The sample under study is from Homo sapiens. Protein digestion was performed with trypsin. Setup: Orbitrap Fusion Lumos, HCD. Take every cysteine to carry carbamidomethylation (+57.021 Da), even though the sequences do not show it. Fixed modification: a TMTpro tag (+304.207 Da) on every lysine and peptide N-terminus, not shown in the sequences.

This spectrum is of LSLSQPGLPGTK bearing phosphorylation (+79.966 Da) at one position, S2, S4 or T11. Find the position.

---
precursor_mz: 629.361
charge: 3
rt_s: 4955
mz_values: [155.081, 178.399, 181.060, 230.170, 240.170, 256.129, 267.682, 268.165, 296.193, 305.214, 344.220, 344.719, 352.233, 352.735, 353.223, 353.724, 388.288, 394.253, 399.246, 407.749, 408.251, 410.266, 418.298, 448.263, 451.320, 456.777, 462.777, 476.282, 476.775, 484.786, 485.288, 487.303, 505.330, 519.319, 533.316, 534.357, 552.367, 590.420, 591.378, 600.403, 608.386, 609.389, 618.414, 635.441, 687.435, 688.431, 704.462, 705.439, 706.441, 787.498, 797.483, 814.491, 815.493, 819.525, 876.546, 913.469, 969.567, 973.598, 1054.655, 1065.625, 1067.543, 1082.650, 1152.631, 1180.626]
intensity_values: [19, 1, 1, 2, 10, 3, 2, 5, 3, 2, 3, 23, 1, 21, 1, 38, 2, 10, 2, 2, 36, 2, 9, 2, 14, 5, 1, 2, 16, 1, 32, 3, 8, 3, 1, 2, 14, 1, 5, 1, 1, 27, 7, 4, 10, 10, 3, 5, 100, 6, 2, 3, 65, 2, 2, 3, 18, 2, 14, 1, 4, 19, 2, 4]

Modification site S4, peptide LSLS(ph)QPGLPGTK. Modification at S4 explains b2 at 505.330 and b3 at 618.414; modification at S2 does not. S4 fits y4^2 at 353.724, y3 at 609.389 and y4 at 706.441; the alternative, T11, fails to.

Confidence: very strong, 99%
Fragment assignments: y4 706.441, b5-H3PO4 815.493, y4^2 353.724, y3 609.389, y4-H2O^2 344.719, b8-H3PO4 1082.650, internal PG 155.081, b7-H3PO4 969.567, y1 451.320, y2 552.367, y4-H2O 688.431, b4-H3PO4 687.435, b1 418.298, b2 505.330, b3 618.414, internal PGL 268.165, y3-H2O 591.378, b7 1067.543, b8 1180.626, y7^2 487.303, internal PGT 256.129, b5 913.469, y3-H2O^2 296.193, tag ion 305.214, a8 1152.631, y5^2 410.266, y2-H2O 534.357, y2-H2O^2 267.682, y5 819.525, y6 876.546, y7 973.598, b3-H2O 600.403, a3 590.420